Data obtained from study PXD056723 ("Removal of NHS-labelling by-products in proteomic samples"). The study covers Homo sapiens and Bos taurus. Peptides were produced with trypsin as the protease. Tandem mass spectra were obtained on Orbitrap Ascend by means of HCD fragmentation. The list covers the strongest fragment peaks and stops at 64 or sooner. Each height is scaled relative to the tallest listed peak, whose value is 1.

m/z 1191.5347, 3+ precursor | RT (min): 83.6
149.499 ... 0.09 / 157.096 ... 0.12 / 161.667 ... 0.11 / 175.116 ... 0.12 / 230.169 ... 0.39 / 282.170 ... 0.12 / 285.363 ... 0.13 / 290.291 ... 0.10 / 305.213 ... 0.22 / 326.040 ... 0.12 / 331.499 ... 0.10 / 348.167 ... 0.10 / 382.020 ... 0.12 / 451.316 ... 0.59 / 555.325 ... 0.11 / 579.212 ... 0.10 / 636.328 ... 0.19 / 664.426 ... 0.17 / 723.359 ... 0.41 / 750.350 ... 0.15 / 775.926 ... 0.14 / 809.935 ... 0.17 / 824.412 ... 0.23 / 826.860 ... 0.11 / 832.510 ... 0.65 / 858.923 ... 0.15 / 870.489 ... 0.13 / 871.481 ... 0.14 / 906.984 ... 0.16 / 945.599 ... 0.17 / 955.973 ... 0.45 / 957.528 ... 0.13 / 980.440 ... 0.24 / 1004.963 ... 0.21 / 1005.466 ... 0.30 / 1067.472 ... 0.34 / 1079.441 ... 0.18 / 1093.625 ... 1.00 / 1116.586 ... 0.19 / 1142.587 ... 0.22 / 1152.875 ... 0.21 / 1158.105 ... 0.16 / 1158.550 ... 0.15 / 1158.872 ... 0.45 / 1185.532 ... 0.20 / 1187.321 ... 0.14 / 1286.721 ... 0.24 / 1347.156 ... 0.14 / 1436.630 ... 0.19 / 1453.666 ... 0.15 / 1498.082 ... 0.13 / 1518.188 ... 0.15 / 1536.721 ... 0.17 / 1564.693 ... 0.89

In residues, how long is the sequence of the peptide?
27 residues long.

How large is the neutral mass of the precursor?
3571.582 Da; that is (m/z − 1.00728) times 3.

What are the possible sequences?
(tmtpro)-MAESPC(cam)SPSGQQPPS(ph)PPS(ph)PDELPANVK(tmtpro)
Reliability: high, 99%

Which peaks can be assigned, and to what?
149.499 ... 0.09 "unknown" / 157.096 ... 0.12 "unknown" / 161.667 ... 0.11 "unknown" / 175.116 ... 0.12 "unknown" / 230.169 ... 0.39 "unknown" / 282.170 ... 0.12 "unknown" / 285.363 ... 0.13 "unknown" / 290.291 ... 0.10 "unknown" / 305.213 ... 0.22 "whole tag" / 326.040 ... 0.12 "unknown" / 331.499 ... 0.10 "unknown" / 348.167 ... 0.10 "unknown" / 382.020 ... 0.12 "unknown" / 451.316 ... 0.59 "y1+" / 555.325 ... 0.11 "unknown" / 579.212 ... 0.10 "unknown" / 636.328 ... 0.19 "b3+" / 664.426 ... 0.17 "y3+" / 723.359 ... 0.41 "b4+" / 750.350 ... 0.15 "unknown" / 775.926 ... 0.14 "unknown" / 809.935 ... 0.17 "unknown" / 824.412 ... 0.23 "y12++" / 826.860 ... 0.11 "unknown" / 832.510 ... 0.65 "y5+" / 858.923 ... 0.15 "y13-H3PO4++" / 870.489 ... 0.13 "unknown" / 871.481 ... 0.14 "unknown" / 906.984 ... 0.16 "unknown" / 945.599 ... 0.17 "y6+" / 955.973 ... 0.45 "y15-H3PO4++" / 957.528 ... 0.13 "unknown" / 980.440 ... 0.24 "b6+" / 1004.963 ... 0.21 "y15++" / 1005.466 ... 0.30 "y15++ 13C" / 1067.472 ... 0.34 "b7+" / 1079.441 ... 0.18 "unknown" / 1093.625 ... 1.00 "unknown" / 1116.586 ... 0.19 "unknown" / 1142.587 ... 0.22 "unknown" / 1152.875 ... 0.21 "unknown" / 1158.105 ... 0.16 "unknown" / 1158.550 ... 0.15 "unknown" / 1158.872 ... 0.45 "precursor-H3PO4+++" / 1185.532 ... 0.20 "precursor-H2O+++" / 1187.321 ... 0.14 "unknown" / 1286.721 ... 0.24 "y9+" / 1347.156 ... 0.14 "unknown" / 1436.630 ... 0.19 "b11+" / 1453.666 ... 0.15 "unknown" / 1498.082 ... 0.13 "unknown" / 1518.188 ... 0.15 "unknown" / 1536.721 ... 0.17 "unknown" / 1564.693 ... 0.89 "b12+"

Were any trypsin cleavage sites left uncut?
No, none.

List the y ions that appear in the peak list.
y1, y3, y5, y6, y9, y12 and y15.